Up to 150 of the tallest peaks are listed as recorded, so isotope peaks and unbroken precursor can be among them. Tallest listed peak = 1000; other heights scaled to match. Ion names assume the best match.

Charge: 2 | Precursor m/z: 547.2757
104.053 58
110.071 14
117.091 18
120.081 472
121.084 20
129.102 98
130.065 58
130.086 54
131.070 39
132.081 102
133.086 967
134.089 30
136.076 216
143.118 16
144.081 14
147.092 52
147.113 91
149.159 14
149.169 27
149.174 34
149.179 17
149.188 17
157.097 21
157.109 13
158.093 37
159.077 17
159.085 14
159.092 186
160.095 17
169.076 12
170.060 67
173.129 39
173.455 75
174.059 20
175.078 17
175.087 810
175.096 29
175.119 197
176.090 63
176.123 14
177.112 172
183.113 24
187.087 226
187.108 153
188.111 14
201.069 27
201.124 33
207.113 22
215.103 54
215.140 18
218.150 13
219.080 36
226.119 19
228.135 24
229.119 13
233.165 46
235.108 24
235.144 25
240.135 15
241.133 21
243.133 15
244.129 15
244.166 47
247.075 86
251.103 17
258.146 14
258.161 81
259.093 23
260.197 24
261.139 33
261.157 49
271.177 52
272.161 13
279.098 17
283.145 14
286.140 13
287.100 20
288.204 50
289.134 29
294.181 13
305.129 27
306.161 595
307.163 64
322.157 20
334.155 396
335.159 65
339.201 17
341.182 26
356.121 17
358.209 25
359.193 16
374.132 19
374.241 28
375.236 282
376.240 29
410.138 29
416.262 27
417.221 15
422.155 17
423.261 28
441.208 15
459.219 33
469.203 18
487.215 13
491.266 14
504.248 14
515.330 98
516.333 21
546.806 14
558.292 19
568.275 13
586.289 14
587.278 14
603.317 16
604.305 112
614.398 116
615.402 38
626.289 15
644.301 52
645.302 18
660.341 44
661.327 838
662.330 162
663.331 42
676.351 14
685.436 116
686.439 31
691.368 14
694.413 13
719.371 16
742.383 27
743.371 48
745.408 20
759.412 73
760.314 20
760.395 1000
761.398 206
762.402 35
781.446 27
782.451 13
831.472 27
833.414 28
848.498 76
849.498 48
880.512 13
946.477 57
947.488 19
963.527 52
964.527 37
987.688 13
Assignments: 175.119 y1, 288.204 y2, 375.236 y3, 604.305 y6, 661.327 y7, 760.395 y8, 946.477 y9, 334.155 b2, 157.109 y1-18, 158.093 y1-17, 271.177 y2-17, 358.209 y3-17, 587.278 y6-17, 644.301 y7-17, 742.383 y8-18, 743.371 y8-17, 306.161 a2, 129.102 VG-28 internal, 157.097 VG internal, 173.129 SL-28 internal, 183.113 SL-18 internal, 201.124 SL internal, 287.100 GGGN(+0.98) internal, 120.081 immonium F, 159.092 immonium W, 121.084 immonium F iso1, 160.095 immonium W iso1, 176.123 y1 iso1, 307.163 a2 iso1, 335.159 b2 iso1, 376.240 y3 iso1, 645.302 y7-17 iso1, 662.330 y7 iso1, 663.331 y7 iso2, 761.398 y8 iso1, 762.402 y8 iso2, 947.488 y9 iso1
Peptide candidates: {"FWVGGGN(+0.98)SLR": "confident, 98%"}
Formula: C50H72N14O14 | Calculated mass: 1092.5352 Da | Bond coverage: 7 of 9 | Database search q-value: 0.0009

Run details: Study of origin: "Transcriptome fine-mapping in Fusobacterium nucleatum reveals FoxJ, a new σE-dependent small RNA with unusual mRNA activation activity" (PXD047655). The sample originates from Fusobacterium nucleatum subsp. nucleatum ATCC 23726. Sample details: strain: ATCC 23726; material: cells; genome: NZ_CP028109.1. Protein cleavage by trypsin. MS/MS on Orbitrap Fusion, fragmentation by HCD.